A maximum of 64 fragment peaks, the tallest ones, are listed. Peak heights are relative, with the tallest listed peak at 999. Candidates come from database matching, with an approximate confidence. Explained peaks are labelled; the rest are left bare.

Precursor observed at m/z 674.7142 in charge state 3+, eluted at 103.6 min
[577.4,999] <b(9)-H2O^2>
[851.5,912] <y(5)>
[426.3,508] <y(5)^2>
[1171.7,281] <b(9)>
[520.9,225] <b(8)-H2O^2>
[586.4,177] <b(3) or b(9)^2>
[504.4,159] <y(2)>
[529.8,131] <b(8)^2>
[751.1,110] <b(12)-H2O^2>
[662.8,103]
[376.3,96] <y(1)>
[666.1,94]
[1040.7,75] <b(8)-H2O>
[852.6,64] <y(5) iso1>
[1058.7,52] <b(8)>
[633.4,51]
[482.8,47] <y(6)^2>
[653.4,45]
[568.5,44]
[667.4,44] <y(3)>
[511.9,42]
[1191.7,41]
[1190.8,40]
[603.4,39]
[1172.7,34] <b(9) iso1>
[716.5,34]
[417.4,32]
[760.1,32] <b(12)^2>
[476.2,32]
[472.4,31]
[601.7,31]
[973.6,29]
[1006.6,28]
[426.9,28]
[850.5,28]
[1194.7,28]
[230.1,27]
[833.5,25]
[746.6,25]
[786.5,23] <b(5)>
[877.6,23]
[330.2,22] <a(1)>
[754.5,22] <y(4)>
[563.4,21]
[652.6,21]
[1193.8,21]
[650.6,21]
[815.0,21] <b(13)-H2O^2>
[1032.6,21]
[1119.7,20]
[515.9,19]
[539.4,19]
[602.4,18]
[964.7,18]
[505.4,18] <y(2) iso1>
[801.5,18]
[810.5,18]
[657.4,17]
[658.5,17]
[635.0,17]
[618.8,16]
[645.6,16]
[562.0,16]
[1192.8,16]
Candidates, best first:
- [TMT6plex]-QIDSINGTLPSYQK[TMT6plex] | very high
PTMs: a TMT 6/10/11-plex tag on the N-terminus and a TMT 6/10/11-plex tag on K14 | Calculated monoisotopic mass: 2021.1199 Da | Explained intensity: 76% | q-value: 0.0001

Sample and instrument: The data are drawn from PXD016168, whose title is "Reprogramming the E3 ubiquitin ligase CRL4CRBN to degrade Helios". The sample analysed here came from Homo sapiens. Conditions of this sample: run type: fraction series; strain: Jurkat; material: cells; health: T-cell acute lymphoblastic leukemia cell line; time: 4 hours; tmt channels: vehicle (DMSO) x3, ALV1 1 µM, ALV2 1 µM; fraction: 17. Enzyme used for proteolysis: trypsin. Data were collected with CID fragmentation on Orbitrap Fusion Lumos. Fragments were measured at unit resolution, so match them within 0.5 m/z.